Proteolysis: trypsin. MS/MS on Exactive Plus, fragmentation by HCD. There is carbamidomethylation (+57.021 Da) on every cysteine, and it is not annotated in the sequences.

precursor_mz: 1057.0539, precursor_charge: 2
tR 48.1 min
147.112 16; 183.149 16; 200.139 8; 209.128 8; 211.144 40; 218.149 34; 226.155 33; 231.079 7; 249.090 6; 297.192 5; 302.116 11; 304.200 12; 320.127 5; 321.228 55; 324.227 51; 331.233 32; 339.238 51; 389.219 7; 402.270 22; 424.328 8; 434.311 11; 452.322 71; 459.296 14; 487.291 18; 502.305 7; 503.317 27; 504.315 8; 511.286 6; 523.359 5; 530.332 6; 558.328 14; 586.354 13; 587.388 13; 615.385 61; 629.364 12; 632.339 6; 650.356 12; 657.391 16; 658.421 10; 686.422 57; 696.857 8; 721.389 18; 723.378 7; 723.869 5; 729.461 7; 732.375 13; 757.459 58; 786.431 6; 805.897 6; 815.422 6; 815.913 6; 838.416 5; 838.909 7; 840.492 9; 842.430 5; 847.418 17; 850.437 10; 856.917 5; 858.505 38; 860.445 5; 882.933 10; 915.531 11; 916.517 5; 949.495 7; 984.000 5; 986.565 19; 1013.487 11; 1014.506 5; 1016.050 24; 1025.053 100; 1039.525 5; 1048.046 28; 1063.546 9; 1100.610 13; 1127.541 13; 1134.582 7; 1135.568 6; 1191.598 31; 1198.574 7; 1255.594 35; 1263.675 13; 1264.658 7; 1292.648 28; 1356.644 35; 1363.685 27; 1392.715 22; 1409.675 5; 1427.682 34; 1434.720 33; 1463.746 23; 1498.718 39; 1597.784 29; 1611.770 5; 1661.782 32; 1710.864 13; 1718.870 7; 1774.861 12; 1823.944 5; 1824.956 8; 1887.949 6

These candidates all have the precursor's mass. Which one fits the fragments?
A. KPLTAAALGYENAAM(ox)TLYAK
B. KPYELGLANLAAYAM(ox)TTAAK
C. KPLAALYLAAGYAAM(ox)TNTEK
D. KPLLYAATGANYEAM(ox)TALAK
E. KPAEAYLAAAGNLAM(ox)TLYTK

D. Matched b and y fragment ions: 9 for A, 8 for B, 8 for C, 36 for D and 5 for E.

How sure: very high, 98%
Annotation: prec-CH4SO++ at 1025.053, b4 at 452.322, b5 at 615.385, b7 at 757.459, b6 at 686.422, b3-H2O at 321.228, b3 at 339.238, internal PLL at 324.227, internal PL at 211.144, y15 at 1498.718, b8 at 858.505, y12 at 1255.594, y13 at 1356.644, y2 at 218.149, y14 at 1427.682, y15-CH4SO at 1434.720, b2 at 226.155, y3 at 331.233, y16 at 1661.782, y12-CH4SO at 1191.598, y16-CH4SO at 1597.784, prec-H2O++ at 1048.046, y13-CH4SO at 1292.648, y14-CH4SO at 1363.685, y5 at 503.317, b14 at 1463.746, b13 at 1392.715, y4 at 402.270, b10 at 986.565, internal PLLY at 487.291, y7 at 721.389, b16-H2O++ at 847.418, y1 at 147.112, y7-CH4SO at 657.391, internal PL-CO at 183.149, internal PLLYA at 558.328, b14++ at 732.375, y10 at 1127.541, b11 at 1100.610, y6-CH4SO at 586.354, a5 at 587.388, y17-CH4SO at 1710.864, b12 at 1263.675, y17 at 1774.861, y6 at 650.356, internal PLLYAA at 629.364, b4-H2O at 434.311, b9 at 915.531, y9 at 1013.487, internal AM(ox)T-H2O at 302.116, b17-H2O++ at 882.933, y8 at 850.437, b8-H2O at 840.492, y10-CH4SO at 1063.546, b13++ at 696.857, y2-H2O at 200.139, a4 at 424.328, y18-CH4SO 13C at 1824.956, b2-NH3 at 209.128, y11-CH4SO at 1134.582, y11 at 1198.574, a7 at 729.461, internal M(ox)T-H2O at 231.079, b17-CH4SO at 1718.870, y9-CH4SO at 949.495, b14-H2O++ at 723.378, y8-CH4SO at 786.431, y18 at 1887.949, b15++ at 805.897, b12++ at 632.339, internal M(ox)T at 249.090, internal AM(ox)T at 320.127, y18-CH4SO at 1823.944, b14-NH3++ at 723.869, b19++ at 984.000, y14-H2O at 1409.675